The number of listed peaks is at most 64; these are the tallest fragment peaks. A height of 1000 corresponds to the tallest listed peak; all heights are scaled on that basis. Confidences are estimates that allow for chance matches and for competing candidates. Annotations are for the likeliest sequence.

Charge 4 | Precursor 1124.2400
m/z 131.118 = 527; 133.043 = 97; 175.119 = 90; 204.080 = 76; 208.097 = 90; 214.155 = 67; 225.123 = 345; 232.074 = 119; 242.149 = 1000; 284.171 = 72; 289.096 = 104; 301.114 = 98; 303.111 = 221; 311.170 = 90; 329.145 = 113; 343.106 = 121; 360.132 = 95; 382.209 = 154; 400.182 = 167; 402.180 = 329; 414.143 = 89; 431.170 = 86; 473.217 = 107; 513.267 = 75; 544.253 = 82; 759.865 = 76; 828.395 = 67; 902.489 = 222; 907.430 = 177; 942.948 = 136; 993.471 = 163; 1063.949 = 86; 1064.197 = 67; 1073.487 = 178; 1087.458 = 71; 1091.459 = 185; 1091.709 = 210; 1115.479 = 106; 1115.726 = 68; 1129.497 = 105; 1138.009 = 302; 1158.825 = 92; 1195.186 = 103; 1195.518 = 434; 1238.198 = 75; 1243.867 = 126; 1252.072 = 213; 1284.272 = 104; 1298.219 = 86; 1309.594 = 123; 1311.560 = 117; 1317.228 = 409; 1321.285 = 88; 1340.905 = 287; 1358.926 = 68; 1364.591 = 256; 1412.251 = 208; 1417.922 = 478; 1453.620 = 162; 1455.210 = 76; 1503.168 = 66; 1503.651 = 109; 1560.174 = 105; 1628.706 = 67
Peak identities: y1+ = 175.119 | y7+ = 902.489 | y12++ = 759.865 | y13++ = 828.395 | y15++ = 907.430 | y16++ = 942.948 | y17++ = 993.471 | y18++ = 1073.487 | y19++ = 1138.009 | y20++ = 1195.518 | y21++ = 1252.072 | y24++ = 1453.620 | y25++ = 1503.168 | y26++ = 1560.174 | y27++ = 1628.706 | y31+++ = 1243.867 | y32+++ = 1298.219 | y33+++ = 1317.228 | y34+++ = 1340.905 | y36+++ = 1417.922 | b2+ = 242.149 | b3+ = 402.180 | b4+ = 473.217 | b5+ = 544.253 | y19-NH3++ = 1129.497 | b2-NH3+ = 225.123 | a2+ = 214.155 | C(+57.02)A-CO internal = 204.080 | C(+57.02)A internal = 232.074 | QC(+57.02) internal = 289.096 | C(+57.02)AA internal = 303.111 | QC(+57.02)A internal = 360.132 | QC(+57.02)AA internal = 431.170 | C(cam) immonium = 133.043
Plausible peptides:
  IQC(+57.02)AAGYEQSEHNVC(+57.02)QDIDEC(+57.02)TAGTHNC(+57.02)RADQVC(+57.02)INLR picked at isotope +1	probable
From protein: EGF-containing fibulin-like extracellular matrix protein 1 (EFEMP1, Q12805) | Position in protein: 157-194 | Order taken from the database: I1-Q2, E8-E11, C15-D17, G24-T25, N27-D31, Q32-L37

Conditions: Sample: Homo sapiens. Sample conditions: material: urine; clinical group: healthy; extract: protein fraction (ultrafiltration retentate, digested); fraction: fraction 7-9; method: LC-MS/MS, Q Exactive. Fragmented by HCD.